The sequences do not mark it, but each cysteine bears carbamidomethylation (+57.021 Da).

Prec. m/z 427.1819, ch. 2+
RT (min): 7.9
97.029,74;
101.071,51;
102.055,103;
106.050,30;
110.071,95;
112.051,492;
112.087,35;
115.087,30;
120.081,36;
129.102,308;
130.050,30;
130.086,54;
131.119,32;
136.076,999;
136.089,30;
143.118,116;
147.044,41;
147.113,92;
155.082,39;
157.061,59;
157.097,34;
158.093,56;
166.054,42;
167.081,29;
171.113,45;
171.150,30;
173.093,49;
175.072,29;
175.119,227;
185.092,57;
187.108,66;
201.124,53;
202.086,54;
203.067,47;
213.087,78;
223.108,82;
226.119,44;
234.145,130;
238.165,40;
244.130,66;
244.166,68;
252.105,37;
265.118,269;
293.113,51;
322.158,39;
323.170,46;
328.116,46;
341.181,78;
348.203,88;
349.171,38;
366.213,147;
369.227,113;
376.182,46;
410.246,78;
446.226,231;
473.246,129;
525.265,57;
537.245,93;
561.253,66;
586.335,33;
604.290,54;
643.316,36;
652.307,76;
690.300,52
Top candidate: YEDPDKS, very high
Modifications: none; Elemental formula: C36H52N8O16; Theoretical neutral mass: 852.3501 Da; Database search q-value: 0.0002; Measured neutral mass: 852.349 Da; Residues the ladder does not order: none
Peaks accounted for: imm(Y) (136.076) | a(2) (265.118) | y(4) (446.226) | y(2) (234.145) | imm(E) (102.055) | PDK internal (341.181) | y(5) (561.253) | y(6) (690.300) | b(2) (293.113) | DPD internal (328.116) | y(3) (349.171) | y(1) (106.050)

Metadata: Digest: trypsin. How were the spectra acquired? On Orbitrap Exploris 240, using HCD.